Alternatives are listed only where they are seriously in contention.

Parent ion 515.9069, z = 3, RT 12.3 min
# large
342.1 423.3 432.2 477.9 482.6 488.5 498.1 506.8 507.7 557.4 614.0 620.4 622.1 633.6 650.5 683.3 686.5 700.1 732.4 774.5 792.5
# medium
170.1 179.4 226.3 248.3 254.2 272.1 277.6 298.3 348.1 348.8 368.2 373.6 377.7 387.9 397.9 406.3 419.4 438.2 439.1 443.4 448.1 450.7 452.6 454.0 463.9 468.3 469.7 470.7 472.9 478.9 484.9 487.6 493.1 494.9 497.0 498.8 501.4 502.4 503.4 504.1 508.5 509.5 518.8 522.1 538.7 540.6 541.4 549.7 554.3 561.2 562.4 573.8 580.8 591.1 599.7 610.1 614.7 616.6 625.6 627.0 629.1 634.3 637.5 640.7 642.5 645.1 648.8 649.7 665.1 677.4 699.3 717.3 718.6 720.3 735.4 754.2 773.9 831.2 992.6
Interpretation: PADQAAEAGDTAEATK
Confidence in the match: 99%
Alternative assignments: n/a
Modified residues: none
Monoisotopic mass: 1544.6954 Da
Precursor error: +2.2 ppm
Backbone bonds with an ion: 6 of 15
Organism: Anaerotignum neopropionicum
Explained peaks:
  683.3 b7
  792.5 y8
  432.2 y9++
  620.4 y6
  554.3 b6
  735.4 y7
  497.0 y10++
  463.9 b10++
  248.3 y2
  992.6 y10
  406.3 b9++

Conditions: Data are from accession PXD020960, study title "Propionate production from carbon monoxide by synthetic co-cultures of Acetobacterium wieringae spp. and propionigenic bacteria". Species listed for the study: Acetobacterium wieringae and Anaerotignum neopropionicum DSM 3847. Recorded for this sample: strain: Acetobacterium wieringae strain JM + Anaerotignum neopropionicum DSM 3847; material: cell pellet; treatment: carbon monoxide with 20 mM acetate; medium: basal medium with 1 mM formate, 0.1 g/L yeast extract, 20 mM acetate, CO/N2/CO2 (50:30:20) headspace; time: day 15; extract: SDS lysate, in-gel trypsin digest; fraction: gel slice 2. Digested with trypsin. These are CID spectra acquired on LTQ Orbitrap. Low-resolution MS/MS; allow 0.5 m/z on fragment masses.